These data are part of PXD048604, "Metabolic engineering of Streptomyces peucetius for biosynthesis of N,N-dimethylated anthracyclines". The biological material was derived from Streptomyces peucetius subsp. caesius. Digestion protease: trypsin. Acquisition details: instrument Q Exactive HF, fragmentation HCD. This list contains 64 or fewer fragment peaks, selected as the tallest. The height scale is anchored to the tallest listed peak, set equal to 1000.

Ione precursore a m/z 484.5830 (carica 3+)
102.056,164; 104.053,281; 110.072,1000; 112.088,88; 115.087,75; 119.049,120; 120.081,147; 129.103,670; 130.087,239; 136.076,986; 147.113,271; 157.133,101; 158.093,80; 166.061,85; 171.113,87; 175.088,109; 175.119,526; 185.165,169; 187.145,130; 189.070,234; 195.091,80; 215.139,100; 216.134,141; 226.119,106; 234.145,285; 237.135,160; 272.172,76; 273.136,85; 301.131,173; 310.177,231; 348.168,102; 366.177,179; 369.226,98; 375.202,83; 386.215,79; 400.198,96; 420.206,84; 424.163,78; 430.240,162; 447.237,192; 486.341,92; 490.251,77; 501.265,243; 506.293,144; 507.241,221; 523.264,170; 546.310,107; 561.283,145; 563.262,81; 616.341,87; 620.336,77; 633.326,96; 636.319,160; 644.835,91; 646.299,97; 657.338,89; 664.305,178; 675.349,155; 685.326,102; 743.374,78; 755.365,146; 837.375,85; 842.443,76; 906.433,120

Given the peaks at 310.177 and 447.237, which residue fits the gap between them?
The observed gap, 137.060, agrees with the residue mass of histidine (H), 137.059.

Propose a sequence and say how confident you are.
YNRETLEVHYK (confidence 0.99)

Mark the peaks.
m/z 147.113: y1
m/z 310.177: y2
m/z 447.237: y3
m/z 546.310: y4
m/z 675.349: y5
m/z 644.835: y10 2+
m/z 563.262: b4
m/z 664.305: b5
m/z 906.433: b7
m/z 129.103: y1-H2O
m/z 130.087: y1-NH3
m/z 657.338: y5-H2O
m/z 636.319: y10-NH3 2+
m/z 646.299: b5-H2O
m/z 348.168: internal EVH-H2O
m/z 366.177: internal EVH
m/z 400.198: internal NRE
m/z 102.056: imm. E
m/z 110.072: imm. H
m/z 112.088: imm. R-NH3
m/z 136.076: imm. Y